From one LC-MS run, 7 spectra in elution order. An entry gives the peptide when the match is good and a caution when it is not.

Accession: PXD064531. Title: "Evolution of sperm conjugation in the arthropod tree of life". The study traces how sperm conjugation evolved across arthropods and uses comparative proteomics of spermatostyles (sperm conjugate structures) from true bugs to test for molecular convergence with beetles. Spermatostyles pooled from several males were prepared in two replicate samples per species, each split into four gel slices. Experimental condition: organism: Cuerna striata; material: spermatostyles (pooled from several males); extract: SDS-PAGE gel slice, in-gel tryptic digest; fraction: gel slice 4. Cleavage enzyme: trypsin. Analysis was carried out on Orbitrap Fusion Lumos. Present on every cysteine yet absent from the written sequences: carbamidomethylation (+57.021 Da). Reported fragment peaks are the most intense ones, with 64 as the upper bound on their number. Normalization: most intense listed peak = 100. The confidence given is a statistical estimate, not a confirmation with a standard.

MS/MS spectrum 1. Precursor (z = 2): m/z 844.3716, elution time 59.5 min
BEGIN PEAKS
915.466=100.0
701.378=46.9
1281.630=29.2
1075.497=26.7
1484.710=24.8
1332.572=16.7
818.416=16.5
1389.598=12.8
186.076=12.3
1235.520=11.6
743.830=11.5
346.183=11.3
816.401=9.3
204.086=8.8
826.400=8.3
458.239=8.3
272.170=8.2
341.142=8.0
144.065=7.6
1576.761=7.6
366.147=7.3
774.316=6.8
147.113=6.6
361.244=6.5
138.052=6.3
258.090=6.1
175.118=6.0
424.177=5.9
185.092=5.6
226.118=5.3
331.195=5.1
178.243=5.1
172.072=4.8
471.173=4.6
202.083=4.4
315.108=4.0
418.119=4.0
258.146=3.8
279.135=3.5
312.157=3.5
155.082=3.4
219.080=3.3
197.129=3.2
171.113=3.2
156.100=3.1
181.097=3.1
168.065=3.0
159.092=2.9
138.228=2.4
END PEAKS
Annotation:
175.118 → y_1
818.416 → y_8
915.466 → y_9
458.239 → y_9^2+
1075.497 → y_10
1235.520 → y_11
1332.572 → y_12
1389.598 → y_13
743.830 → y_14^2+
202.083 → b_2
155.082 → internal-PG
171.113 → internal-GL
185.092 → internal-PS
219.080 → internal-SM
258.090 → internal-PC
315.108 → internal-GPC
418.119 → internal-PCC
Sequence: SNPGPCCPPSMGLTGR, secure
Elemental formula: C67H110N22O23S3
Cleavages seen: 8 of 15
Precursor neutral mass: 1686.729 Da
Residues the ladder does not order: S1-N2, P9-G15

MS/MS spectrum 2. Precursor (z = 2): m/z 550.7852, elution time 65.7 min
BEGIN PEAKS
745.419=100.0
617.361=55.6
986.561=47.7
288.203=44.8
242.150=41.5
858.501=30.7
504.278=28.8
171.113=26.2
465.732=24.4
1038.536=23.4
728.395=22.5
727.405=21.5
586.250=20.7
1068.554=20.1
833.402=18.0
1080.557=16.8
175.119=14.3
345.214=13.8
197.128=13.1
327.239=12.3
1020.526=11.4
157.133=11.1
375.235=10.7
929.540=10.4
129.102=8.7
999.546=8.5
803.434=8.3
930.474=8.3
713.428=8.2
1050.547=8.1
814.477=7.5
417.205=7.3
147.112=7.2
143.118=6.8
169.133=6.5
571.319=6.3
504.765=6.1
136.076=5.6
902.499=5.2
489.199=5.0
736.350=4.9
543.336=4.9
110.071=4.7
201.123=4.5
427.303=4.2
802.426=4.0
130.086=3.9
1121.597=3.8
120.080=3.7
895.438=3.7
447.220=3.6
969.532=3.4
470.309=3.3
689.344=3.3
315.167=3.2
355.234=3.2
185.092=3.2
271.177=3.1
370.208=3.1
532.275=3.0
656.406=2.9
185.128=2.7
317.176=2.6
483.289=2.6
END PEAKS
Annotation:
147.112 → y_1
345.214 → y_3
736.350 → y_6
833.402 → y_7
417.205 → y_7^2+
465.732 → y_8^2+
171.113 → b_2
129.102 → y_1-H2O
130.086 → y_1-NH3
143.118 → a_2
120.080 → imm(F)
Sequence: GIPPFEDPTK, probable
Elemental formula: C51H77N11O16
Cleavages seen: 5 of 9
Precursor neutral mass: 1099.556 Da
Residues the ladder does not order: G1-I2, F5-D7, P8-T9

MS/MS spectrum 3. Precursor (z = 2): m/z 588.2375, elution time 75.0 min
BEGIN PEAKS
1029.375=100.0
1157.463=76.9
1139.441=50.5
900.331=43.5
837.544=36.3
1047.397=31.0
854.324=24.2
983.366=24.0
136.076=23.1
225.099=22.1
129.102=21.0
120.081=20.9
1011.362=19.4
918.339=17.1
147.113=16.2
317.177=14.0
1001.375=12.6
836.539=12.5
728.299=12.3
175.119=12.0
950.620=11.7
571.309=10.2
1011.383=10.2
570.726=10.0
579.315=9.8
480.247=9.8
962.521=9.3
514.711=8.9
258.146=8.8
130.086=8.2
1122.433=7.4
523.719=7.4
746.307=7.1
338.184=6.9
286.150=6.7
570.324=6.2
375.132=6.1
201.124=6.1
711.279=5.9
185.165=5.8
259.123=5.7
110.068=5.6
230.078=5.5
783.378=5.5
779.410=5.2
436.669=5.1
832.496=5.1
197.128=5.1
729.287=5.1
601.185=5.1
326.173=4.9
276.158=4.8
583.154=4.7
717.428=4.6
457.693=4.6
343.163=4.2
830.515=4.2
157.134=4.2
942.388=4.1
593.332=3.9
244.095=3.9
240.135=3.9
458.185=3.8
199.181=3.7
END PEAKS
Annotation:
147.113 → y_1
276.158 → y_2
480.247 → y_4
593.332 → y_5
746.307 → y_6
523.719 → y_8^2+
244.095 → b_2
583.154 → b_4
900.331 → b_7
1029.375 → b_8
129.102 → y_1-H2O
130.086 → y_1-NH3
258.146 → y_2-H2O
728.299 → y_6-H2O
729.287 → y_6-NH3
457.693 → y_7-H2O^2+
458.185 → y_7-NH3^2+
514.711 → y_8-H2O^2+
1011.362 → b_8-H2O
1001.375 → a_8
120.081 → imm(F)
Sequence: ENWDIGFEK plus a calcium ion in place of two protons (+37.947 Da), site not determined, probable
Precursor neutral mass: 1174.460 Da

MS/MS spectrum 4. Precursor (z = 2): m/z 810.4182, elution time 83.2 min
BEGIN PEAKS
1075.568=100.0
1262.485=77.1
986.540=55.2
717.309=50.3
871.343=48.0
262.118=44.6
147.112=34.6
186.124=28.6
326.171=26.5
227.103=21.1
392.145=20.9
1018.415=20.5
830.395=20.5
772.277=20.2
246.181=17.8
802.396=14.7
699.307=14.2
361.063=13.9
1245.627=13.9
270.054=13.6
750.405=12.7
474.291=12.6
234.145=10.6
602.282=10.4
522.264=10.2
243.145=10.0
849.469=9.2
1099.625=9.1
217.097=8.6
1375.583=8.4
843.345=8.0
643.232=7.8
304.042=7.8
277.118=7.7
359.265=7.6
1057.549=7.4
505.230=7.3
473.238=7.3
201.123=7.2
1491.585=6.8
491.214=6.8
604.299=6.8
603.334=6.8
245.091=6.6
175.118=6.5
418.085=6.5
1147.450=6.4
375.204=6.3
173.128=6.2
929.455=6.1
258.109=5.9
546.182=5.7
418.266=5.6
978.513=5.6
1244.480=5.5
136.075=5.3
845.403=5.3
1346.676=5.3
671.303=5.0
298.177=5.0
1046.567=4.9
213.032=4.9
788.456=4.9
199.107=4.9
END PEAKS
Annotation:
147.112 → y_1
234.145 → y_2
418.266 → y_4
788.456 → y_7
1245.627 → y_11
262.118 → b_2
375.204 → b_3
245.091 → b_2-NH3
Sequence: FNIAEEQLQEAISK, favoured
Precursor neutral mass: 1618.822 Da

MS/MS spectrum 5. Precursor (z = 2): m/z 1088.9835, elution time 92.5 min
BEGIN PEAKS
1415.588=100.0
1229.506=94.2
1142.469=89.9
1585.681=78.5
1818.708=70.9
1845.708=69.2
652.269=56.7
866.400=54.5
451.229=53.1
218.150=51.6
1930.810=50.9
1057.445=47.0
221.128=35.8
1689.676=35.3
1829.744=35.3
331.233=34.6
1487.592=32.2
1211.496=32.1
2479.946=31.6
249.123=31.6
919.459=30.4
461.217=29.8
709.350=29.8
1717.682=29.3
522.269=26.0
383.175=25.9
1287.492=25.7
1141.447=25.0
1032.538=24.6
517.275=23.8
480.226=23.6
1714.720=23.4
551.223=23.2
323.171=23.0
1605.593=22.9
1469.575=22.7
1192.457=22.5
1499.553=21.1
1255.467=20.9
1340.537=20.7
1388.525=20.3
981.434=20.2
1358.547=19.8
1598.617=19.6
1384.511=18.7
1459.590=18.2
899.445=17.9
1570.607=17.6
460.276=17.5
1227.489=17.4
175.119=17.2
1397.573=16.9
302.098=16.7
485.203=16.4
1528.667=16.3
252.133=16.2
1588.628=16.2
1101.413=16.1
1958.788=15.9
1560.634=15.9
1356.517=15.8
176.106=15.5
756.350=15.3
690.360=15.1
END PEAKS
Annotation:
218.150 → y_2
331.233 → y_3
460.276 → y_4
690.360 → y_6
1415.588 → y_12
1528.667 → y_13
1585.681 → y_14
1714.720 → y_15
1829.744 → y_16
249.123 → b_2
1142.469 → b_10
1229.506 → b_11
1358.547 → b_12
1487.592 → b_13
1588.628 → b_14
1717.682 → b_15
1397.573 → y_12-H2O
1211.496 → b_11-H2O
1340.537 → b_12-H2O
1469.575 → b_13-H2O
1570.607 → b_14-H2O
221.128 → a_2
1459.590 → a_13
1560.634 → a_14
1689.676 → a_15
302.098 → internal-DEG
Sequence: FTVDEGLWGDSEETEELAK, carrying a sodium ion in place of a proton (+21.982 Da) at an undetermined site, probable
Precursor neutral mass: 2175.952 Da

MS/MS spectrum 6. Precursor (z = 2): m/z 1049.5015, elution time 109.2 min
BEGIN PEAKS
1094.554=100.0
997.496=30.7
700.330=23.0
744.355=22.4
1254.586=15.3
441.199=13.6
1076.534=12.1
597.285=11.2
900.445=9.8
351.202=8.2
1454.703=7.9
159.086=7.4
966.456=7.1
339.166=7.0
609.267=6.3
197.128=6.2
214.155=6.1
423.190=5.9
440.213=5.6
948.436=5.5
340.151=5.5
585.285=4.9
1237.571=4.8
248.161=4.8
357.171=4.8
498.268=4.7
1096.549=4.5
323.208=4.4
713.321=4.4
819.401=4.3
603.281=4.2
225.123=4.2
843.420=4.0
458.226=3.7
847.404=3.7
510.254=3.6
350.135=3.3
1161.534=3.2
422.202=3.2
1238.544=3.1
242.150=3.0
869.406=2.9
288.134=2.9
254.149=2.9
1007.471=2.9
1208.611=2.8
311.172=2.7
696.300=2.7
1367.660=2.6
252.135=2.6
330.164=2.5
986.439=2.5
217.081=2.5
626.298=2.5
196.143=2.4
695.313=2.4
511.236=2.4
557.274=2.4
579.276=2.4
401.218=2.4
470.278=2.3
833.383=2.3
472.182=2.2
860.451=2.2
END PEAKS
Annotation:
248.161 → y_2
510.254 → y_4
597.285 → y_5
744.355 → y_6
843.420 → y_7
900.445 → y_8
997.496 → y_9
1094.554 → y_10
1254.586 → y_11
1367.660 → y_12
1454.703 → y_13
242.150 → b_2
357.171 → b_3
458.226 → b_4
579.276 → y_5-H2O
1076.534 → y_10-H2O
225.123 → b_2-NH3
339.166 → b_3-H2O
340.151 → b_3-NH3
440.213 → b_4-H2O
441.199 → b_4-NH3
626.298 → b_5-H2O
713.321 → b_6-H2O
986.439 → b_8-H2O
1237.571 → b_11-H2O
1238.544 → b_11-NH3
214.155 → a_2
217.081 → internal-DT
252.135 → internal-PPG
254.149 → internal-PGV
288.134 → internal-TW
330.164 → internal-LDT
350.135 → internal-FSD
351.202 → internal-PPGV
401.218 → internal-PGVF
498.268 → internal-PPGVF
603.281 → internal-PGVFSD
Sequence: QLDTWSLCPPGVFSDFTK, favoured
Precursor neutral mass: 2096.988 Da

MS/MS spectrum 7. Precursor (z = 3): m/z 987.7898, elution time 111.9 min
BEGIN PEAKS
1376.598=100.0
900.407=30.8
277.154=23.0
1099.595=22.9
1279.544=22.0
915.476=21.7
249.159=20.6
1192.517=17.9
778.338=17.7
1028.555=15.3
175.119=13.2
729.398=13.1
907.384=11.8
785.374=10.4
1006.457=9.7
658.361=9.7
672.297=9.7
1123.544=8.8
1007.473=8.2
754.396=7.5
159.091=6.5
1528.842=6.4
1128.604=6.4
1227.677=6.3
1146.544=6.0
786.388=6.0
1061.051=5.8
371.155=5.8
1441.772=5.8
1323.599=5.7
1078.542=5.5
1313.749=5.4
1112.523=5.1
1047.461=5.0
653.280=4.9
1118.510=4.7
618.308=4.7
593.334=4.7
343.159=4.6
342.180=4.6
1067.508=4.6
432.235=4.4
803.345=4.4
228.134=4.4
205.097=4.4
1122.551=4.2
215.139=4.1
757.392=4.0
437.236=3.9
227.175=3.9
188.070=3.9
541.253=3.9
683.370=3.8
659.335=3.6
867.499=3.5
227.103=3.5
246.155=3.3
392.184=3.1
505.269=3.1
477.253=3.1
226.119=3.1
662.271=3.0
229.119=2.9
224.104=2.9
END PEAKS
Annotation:
175.119 → y_1
246.155 → y_2
432.235 → y_3
618.308 → y_4
778.338 → y_5
907.384 → y_6
1006.457 → y_7
1192.517 → y_9
1279.544 → y_10
1376.598 → y_11
1047.461 → y_17^2+
277.154 → b_2
803.345 → y_13-NH3^2+
249.159 → a_2
228.134 → internal-NI
229.119 → internal-ID
342.180 → internal-PPF
343.159 → internal-NID
371.155 → internal-PSGE
672.297 → internal-PPFSEN
159.091 → imm(W)
Sequence: YIYPPFSENIDFVPSGEVECWWAR, secure
Elemental formula: C140H189N31O39S
Cleavages seen: 12 of 23
Precursor neutral mass: 2960.348 Da
Residues the ladder does not order: Y1-I2, Y3-S7, E8-V13, G16-E17